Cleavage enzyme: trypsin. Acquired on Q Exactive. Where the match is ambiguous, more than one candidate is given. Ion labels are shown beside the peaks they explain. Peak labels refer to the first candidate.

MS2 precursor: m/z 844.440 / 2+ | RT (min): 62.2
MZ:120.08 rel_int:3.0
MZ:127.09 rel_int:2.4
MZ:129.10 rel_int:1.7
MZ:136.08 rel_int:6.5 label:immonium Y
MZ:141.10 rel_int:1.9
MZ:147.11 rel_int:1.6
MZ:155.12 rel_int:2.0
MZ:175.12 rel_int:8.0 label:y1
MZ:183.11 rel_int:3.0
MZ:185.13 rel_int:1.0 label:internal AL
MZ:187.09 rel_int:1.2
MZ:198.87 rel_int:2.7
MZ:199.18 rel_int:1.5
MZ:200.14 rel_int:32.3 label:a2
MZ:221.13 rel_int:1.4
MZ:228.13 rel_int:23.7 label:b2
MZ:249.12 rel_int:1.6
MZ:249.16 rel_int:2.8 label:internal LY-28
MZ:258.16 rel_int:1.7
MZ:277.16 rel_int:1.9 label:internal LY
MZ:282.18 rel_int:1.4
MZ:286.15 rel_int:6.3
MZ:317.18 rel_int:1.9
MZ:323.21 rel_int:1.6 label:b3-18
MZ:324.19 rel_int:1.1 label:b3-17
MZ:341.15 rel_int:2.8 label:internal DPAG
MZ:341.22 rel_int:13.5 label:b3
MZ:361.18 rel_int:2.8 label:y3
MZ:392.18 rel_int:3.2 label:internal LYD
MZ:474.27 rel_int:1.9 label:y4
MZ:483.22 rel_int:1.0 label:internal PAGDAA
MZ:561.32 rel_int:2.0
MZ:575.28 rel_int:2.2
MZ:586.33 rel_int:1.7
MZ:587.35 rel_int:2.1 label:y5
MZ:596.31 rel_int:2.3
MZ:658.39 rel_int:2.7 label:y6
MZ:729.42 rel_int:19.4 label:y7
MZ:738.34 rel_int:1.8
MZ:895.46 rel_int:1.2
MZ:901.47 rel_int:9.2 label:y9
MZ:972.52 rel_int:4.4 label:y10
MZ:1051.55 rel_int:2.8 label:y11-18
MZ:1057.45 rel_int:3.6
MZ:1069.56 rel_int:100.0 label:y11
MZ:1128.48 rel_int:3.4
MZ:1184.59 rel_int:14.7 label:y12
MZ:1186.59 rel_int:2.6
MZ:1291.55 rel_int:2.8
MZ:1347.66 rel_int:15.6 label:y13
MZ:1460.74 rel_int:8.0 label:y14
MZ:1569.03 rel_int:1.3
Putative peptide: NILYDPAGDAALIADR, high, 99%
Mods: none
Calculated mass: 1686.8577 Da
Matched intensity: 82%
Backbone bonds with an ion: 12 of 15
Protein match: Acetyltransferase (FUT82_09770, A0A0B7GVJ7)
Observed mass: 1686.865 Da
Another precursor seems to contribute: VWLYAGMMYGNEQK (2+, m/z 845.40): 147.11 -> y1; 286.15 -> b2; 575.28 -> y5; 738.34 -> y6; 1057.45 -> y9; 1128.48 -> y10; 1291.55 -> y11